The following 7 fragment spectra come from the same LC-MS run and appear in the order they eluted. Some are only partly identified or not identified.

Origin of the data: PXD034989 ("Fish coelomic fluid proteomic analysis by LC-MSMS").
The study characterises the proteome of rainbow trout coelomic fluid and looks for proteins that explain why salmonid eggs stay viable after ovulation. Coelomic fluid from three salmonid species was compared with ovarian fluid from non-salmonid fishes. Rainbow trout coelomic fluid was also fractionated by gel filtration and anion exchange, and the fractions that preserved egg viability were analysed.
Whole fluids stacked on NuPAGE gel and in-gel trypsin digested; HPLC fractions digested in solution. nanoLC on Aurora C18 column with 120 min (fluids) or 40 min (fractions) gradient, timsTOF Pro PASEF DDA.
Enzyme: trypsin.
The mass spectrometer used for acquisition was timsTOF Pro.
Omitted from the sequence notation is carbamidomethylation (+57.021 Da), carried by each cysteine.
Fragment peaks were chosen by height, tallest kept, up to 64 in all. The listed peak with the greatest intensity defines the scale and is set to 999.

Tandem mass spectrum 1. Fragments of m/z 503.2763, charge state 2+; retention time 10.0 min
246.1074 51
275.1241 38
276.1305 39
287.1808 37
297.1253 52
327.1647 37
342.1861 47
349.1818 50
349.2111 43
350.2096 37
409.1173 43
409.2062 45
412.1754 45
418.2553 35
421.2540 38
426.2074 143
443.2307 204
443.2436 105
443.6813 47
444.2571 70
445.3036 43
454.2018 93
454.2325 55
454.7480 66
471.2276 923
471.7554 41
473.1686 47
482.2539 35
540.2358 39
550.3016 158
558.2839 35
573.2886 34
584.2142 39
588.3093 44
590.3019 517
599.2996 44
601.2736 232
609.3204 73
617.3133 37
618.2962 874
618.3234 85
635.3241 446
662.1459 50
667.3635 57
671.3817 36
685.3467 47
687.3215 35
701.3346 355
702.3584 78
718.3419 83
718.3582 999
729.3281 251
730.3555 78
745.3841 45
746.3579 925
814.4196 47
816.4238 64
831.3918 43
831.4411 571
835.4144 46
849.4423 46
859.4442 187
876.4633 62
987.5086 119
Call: RGQEFQLK - probable
Modifications: none; Precursor error: -2.3 ppm; Bonds covered: 6 of 7; Neutral mass: 1004.538 Da
Labelled peaks:
246.1074 51 none
275.1241 38 none
276.1305 39 internal-FQ
287.1808 37 none
297.1253 52 none
327.1647 37 none
342.1861 47 b3
349.1818 50 none
349.2111 43 none
350.2096 37 none
409.1173 43 none
409.2062 45 none
412.1754 45 none
418.2553 35 none
421.2540 38 none
426.2074 143 none
443.2307 204 a4
443.2436 105 none
443.6813 47 none
444.2571 70 none
445.3036 43 none
454.2018 93 b4-NH3
454.2325 55 none
454.7480 66 none
471.2276 923 b4
471.7554 41 none
473.1686 47 none
482.2539 35 none
540.2358 39 none
550.3016 158 none
558.2839 35 none
573.2886 34 none
584.2142 39 none
588.3093 44 none
590.3019 517 a5
599.2996 44 none
601.2736 232 b5-NH3
609.3204 73 none
617.3133 37 none
618.2962 874 b5
618.3234 85 none
635.3241 446 none
662.1459 50 none
667.3635 57 none
671.3817 36 none
685.3467 47 none
687.3215 35 none
701.3346 355 none
702.3584 78 none
718.3419 83 none
718.3582 999 a6
729.3281 251 b6-NH3
730.3555 78 none
745.3841 45 none
746.3579 925 b6
814.4196 47 none
816.4238 64 none
831.3918 43 none
831.4411 571 y7-H2O
835.4144 46 none
849.4423 46 y7
859.4442 187 b7
876.4633 62 none
987.5086 119 none

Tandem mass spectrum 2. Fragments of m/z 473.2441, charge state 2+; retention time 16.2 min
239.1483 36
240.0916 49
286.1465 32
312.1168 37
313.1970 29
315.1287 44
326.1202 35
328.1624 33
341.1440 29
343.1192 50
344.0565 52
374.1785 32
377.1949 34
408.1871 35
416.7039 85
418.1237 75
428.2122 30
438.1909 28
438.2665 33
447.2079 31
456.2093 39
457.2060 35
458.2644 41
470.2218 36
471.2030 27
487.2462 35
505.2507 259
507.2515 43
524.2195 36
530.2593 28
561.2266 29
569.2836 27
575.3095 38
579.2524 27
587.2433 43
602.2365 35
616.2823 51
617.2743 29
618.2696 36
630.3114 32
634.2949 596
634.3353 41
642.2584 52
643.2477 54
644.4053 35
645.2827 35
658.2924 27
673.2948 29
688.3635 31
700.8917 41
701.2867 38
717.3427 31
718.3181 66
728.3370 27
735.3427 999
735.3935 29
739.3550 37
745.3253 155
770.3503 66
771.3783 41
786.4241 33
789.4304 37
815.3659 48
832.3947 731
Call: IPTEQMAR - probable
Modifications: none; Precursor error: -1.4 ppm; Bonds covered: 6 of 7; Neutral mass: 944.474 Da
Labelled peaks:
239.1483 36 none
240.0916 49 none
286.1465 32 none
312.1168 37 none
313.1970 29 none
315.1287 44 none
326.1202 35 none
328.1624 33 none
341.1440 29 none
343.1192 50 none
344.0565 52 none
374.1785 32 none
377.1949 34 y3
408.1871 35 y7-NH3 2+
416.7039 85 y7 2+
418.1237 75 none
428.2122 30 none
438.1909 28 none
438.2665 33 none
447.2079 31 none
456.2093 39 internal-PTEQ
457.2060 35 none
458.2644 41 none
470.2218 36 none
471.2030 27 none
487.2462 35 y4-H2O
505.2507 259 y4
507.2515 43 none
524.2195 36 none
530.2593 28 none
561.2266 29 none
569.2836 27 b5
575.3095 38 none
579.2524 27 none
587.2433 43 internal-PTEQM
602.2365 35 none
616.2823 51 y5-H2O
617.2743 29 y5-NH3
618.2696 36 none
630.3114 32 none
634.2949 596 y5
634.3353 41 none
642.2584 52 none
643.2477 54 none
644.4053 35 none
645.2827 35 none
658.2924 27 none
673.2948 29 none
688.3635 31 none
700.8917 41 none
701.2867 38 none
717.3427 31 y6-H2O
718.3181 66 y6-NH3
728.3370 27 none
735.3427 999 y6
735.3935 29 none
739.3550 37 none
745.3253 155 none
770.3503 66 none
771.3783 41 b7
786.4241 33 none
789.4304 37 none
815.3659 48 y7-NH3
832.3947 731 y7

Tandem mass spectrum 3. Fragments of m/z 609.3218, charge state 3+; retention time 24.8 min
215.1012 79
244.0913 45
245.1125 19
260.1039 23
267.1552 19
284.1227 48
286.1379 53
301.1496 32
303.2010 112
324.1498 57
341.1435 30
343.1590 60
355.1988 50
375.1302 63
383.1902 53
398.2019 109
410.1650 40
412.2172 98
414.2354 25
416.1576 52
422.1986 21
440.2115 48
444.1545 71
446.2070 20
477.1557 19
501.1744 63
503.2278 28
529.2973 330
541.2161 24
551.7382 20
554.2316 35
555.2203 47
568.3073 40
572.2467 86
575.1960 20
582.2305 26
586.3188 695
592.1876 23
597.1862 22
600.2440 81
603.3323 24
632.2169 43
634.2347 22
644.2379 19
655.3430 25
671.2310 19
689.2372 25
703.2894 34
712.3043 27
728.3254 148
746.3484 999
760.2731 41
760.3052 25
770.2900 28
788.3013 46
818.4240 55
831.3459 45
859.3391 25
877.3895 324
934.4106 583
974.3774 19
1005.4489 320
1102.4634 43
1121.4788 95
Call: no peptide assigned
Neutral mass: 1824.944 Da
Several fragments fit a peptide of similar m/z: VDAGMCGPEGVK [z=2] - b2 215.1012, b3 286.1379, y3 303.2010, b4 343.1590, y5 529.2973, y6 586.3188, b6 634.2347, y7 746.3484, b8 788.3013, y8 877.3895, y9 934.4106, b10 974.3774, y10 1005.4489

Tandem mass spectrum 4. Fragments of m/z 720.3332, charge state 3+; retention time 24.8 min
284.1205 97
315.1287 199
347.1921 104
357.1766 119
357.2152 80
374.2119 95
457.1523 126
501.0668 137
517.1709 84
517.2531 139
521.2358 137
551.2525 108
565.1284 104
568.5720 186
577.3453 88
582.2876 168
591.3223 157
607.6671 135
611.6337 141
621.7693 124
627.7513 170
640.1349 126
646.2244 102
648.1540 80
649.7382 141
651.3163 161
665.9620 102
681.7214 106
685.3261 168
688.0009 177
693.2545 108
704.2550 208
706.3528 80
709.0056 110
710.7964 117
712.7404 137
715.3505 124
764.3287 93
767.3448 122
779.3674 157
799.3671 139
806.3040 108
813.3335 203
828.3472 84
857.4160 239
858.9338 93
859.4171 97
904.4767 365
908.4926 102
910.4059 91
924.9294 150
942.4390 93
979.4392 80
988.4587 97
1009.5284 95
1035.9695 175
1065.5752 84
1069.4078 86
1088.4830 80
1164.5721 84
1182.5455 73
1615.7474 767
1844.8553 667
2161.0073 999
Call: ANEMVGEQHVCSLEQGDKK - uncertain
Neutral mass: 2157.978 Da
Labelled peaks:
284.1205 97 none
315.1287 199 b3
347.1921 104 none
357.1766 119 none
357.2152 80 none
374.2119 95 none
457.1523 126 none
501.0668 137 none
517.1709 84 none
517.2531 139 none
521.2358 137 none
551.2525 108 none
565.1284 104 none
568.5720 186 none
577.3453 88 none
582.2876 168 y10 2+
591.3223 157 none
607.6671 135 none
611.6337 141 none
621.7693 124 none
627.7513 170 none
640.1349 126 none
646.2244 102 none
648.1540 80 none
649.7382 141 none
651.3163 161 none
665.9620 102 none
681.7214 106 none
685.3261 168 none
688.0009 177 none
693.2545 108 none
704.2550 208 none
706.3528 80 none
709.0056 110 none
710.7964 117 none
712.7404 137 none
715.3505 124 none
764.3287 93 none
767.3448 122 none
779.3674 157 y13 2+
799.3671 139 y14-NH3 2+
806.3040 108 none
813.3335 203 none
828.3472 84 none
857.4160 239 y15 2+
858.9338 93 none
859.4171 97 none
904.4767 365 y8
908.4926 102 none
910.4059 91 none
924.9294 150 none
942.4390 93 none
979.4392 80 none
988.4587 97 none
1009.5284 95 none
1035.9695 175 y18-NH3 2+
1065.5752 84 none
1069.4078 86 none
1088.4830 80 none
1164.5721 84 none
1182.5455 73 none
1615.7474 767 none
1844.8553 667 y16
2161.0073 999 none

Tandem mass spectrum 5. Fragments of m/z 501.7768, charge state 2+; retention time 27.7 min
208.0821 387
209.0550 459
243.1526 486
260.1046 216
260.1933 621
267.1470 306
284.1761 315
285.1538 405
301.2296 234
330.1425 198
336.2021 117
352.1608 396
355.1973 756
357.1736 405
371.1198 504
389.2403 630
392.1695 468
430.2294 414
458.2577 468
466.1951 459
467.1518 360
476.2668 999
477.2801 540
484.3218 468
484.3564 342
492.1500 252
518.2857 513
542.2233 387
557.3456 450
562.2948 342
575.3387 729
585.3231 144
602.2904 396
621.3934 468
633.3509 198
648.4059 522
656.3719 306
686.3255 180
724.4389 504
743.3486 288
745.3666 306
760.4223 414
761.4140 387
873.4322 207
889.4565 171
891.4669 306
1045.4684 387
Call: LENAVSELK - uncertain or IENAVSELK - uncertain
Leucine and isoleucine cannot be told apart here.
Neutral mass: 1001.539 Da
Labelled peaks under the best match:
208.0821 387 none
209.0550 459 none
243.1526 486 none
260.1046 216 none
260.1933 621 y2
267.1470 306 none
284.1761 315 none
285.1538 405 internal-NAV
301.2296 234 none
330.1425 198 none
336.2021 117 none
352.1608 396 none
355.1973 756 none
357.1736 405 b3
371.1198 504 none
389.2403 630 y3
392.1695 468 none
430.2294 414 none
458.2577 468 y4-H2O
466.1951 459 none
467.1518 360 none
476.2668 999 y4
477.2801 540 none
484.3218 468 none
484.3564 342 none
492.1500 252 none
518.2857 513 none
542.2233 387 none
557.3456 450 none
562.2948 342 none
575.3387 729 y5
585.3231 144 none
602.2904 396 none
621.3934 468 none
633.3509 198 none
648.4059 522 none
656.3719 306 none
686.3255 180 none
724.4389 504 none
743.3486 288 b7
745.3666 306 none
760.4223 414 y7
761.4140 387 none
873.4322 207 none
889.4565 171 y8
891.4669 306 none
1045.4684 387 none

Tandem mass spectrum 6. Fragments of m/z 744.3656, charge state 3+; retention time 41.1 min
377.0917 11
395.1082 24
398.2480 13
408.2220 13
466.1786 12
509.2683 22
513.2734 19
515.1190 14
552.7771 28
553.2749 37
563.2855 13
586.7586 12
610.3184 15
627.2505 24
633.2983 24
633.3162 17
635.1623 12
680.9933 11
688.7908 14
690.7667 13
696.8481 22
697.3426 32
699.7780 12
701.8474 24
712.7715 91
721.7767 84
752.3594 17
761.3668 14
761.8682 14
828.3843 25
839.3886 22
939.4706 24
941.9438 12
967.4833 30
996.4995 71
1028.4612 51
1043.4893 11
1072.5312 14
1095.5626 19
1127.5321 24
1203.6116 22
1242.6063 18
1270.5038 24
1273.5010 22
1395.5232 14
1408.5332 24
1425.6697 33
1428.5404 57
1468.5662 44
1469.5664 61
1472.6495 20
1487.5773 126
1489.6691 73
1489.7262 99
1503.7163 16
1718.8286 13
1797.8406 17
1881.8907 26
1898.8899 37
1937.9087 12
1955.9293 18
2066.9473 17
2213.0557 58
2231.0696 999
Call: RLQDGEEAEVHKEFETWK - secure
Modifications: none; Precursor error: +4.3 ppm; Bonds covered: 11 of 17; Protein match: Cystein proteinase inhibitor protein salarin (salarin, Q70SU8); Neutral mass: 2230.075 Da
Labelled peaks:
377.0917 11 none
395.1082 24 none
398.2480 13 b3
408.2220 13 none
466.1786 12 none
509.2683 22 none
513.2734 19 b4
515.1190 14 none
552.7771 28 y8 2+
553.2749 37 b5-NH3
563.2855 13 y4
586.7586 12 none
610.3184 15 none
627.2505 24 none
633.2983 24 none
633.3162 17 none
635.1623 12 none
680.9933 11 none
688.7908 14 none
690.7667 13 none
696.8481 22 b12 2+
697.3426 32 none
699.7780 12 none
701.8474 24 none
712.7715 91 none
721.7767 84 none
752.3594 17 b13-H2O 2+
761.3668 14 b13 2+
761.8682 14 b13 2+ isotope
828.3843 25 b7
839.3886 22 y6
939.4706 24 none
941.9438 12 none
967.4833 30 y7
996.4995 71 none
1028.4612 51 b9
1043.4893 11 none
1072.5312 14 none
1095.5626 19 none
1127.5321 24 b10
1203.6116 22 y9
1242.6063 18 none
1270.5038 24 none
1273.5010 22 none
1395.5232 14 none
1408.5332 24 none
1425.6697 33 none
1428.5404 57 none
1468.5662 44 none
1469.5664 61 none
1472.6495 20 none
1487.5773 126 none
1489.6691 73 none
1489.7262 99 none
1503.7163 16 b13-H2O
1718.8286 13 none
1797.8406 17 b15
1881.8907 26 none
1898.8899 37 b16
1937.9087 12 none
1955.9293 18 none
2066.9473 17 b17-H2O
2213.0557 58 none
2231.0696 999 prec

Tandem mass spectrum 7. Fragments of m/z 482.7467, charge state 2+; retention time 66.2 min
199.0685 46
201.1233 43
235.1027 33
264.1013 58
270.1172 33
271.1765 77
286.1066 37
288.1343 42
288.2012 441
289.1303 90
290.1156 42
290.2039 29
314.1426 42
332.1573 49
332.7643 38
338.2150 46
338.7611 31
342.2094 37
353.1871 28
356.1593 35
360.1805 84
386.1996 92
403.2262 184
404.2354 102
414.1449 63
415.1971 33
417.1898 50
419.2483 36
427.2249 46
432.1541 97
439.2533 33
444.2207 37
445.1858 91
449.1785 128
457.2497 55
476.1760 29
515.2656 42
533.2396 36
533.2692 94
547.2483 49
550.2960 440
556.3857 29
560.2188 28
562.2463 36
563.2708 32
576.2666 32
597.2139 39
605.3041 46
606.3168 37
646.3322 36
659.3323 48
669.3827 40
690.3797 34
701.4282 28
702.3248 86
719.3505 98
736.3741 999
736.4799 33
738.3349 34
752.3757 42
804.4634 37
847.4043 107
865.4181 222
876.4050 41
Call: VEWFDLR - probable
Modifications: none; Precursor error: -2.7 ppm; Bonds covered: 5 of 6; Neutral mass: 963.479 Da
Labelled peaks:
199.0685 46 none
201.1233 43 a2
235.1027 33 none
264.1013 58 none
270.1172 33 none
271.1765 77 y2-NH3
286.1066 37 none
288.1343 42 none
288.2012 441 y2
289.1303 90 none
290.1156 42 none
290.2039 29 none
314.1426 42 none
332.1573 49 none
332.7643 38 none
338.2150 46 none
338.7611 31 none
342.2094 37 none
353.1871 28 none
356.1593 35 none
360.1805 84 y5-NH3 2+
386.1996 92 y3-NH3
403.2262 184 y3
404.2354 102 none
414.1449 63 none
415.1971 33 b3
417.1898 50 none
419.2483 36 none
427.2249 46 none
432.1541 97 none
439.2533 33 none
444.2207 37 none
445.1858 91 none
449.1785 128 internal-WFD
457.2497 55 none
476.1760 29 none
515.2656 42 none
533.2396 36 none
533.2692 94 y4-NH3
547.2483 49 none
550.2960 440 y4
556.3857 29 none
560.2188 28 none
562.2463 36 none
563.2708 32 none
576.2666 32 none
597.2139 39 none
605.3041 46 none
606.3168 37 none
646.3322 36 none
659.3323 48 none
669.3827 40 none
690.3797 34 none
701.4282 28 none
702.3248 86 none
719.3505 98 y5-NH3
736.3741 999 y5
736.4799 33 none
738.3349 34 none
752.3757 42 none
804.4634 37 none
847.4043 107 y6-H2O
865.4181 222 y6
876.4050 41 none